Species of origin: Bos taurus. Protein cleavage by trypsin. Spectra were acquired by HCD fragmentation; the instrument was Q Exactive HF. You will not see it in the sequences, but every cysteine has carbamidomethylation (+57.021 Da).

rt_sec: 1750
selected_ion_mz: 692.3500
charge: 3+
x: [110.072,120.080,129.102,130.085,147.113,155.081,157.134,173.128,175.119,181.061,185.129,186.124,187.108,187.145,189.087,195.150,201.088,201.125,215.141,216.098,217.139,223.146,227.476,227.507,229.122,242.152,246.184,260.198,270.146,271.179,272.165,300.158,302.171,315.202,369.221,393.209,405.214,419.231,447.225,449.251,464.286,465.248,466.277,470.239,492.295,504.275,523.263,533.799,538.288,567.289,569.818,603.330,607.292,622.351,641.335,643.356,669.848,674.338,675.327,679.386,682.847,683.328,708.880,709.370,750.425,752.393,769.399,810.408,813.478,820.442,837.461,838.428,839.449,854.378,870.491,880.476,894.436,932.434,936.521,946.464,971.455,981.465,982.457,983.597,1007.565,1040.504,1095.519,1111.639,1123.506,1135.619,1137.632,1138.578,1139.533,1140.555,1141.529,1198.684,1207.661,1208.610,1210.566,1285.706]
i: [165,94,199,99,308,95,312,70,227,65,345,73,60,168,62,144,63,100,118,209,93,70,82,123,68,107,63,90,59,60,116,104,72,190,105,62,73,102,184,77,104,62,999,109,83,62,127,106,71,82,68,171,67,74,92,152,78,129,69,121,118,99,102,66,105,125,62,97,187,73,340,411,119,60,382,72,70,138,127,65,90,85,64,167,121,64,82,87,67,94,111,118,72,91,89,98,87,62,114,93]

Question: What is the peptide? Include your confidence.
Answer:
1. LASQGDSMSSQLGPIHPPPR, 99%

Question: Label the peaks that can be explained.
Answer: 110.072 = imm(H) | 157.134 = a2 | 175.119 = y1 | 185.129 = b2 | 272.165 = b3 | 302.171 = y5²⁺ | 369.221 = y3 | 449.251 = y4-NH3 | 466.277 = y4 | 492.295 = y9²⁺ | 603.330 = y5 | 643.356 = y12²⁺ | 708.880 = y13²⁺ | 752.393 = y14²⁺ | 813.478 = y7 | 838.428 = y16²⁺ | 870.491 = y8 | 981.465 = y19²⁺ | 983.597 = y9 | 1111.639 = y10 | 1198.684 = y11 | 1285.706 = y12

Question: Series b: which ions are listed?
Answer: b2 and b3.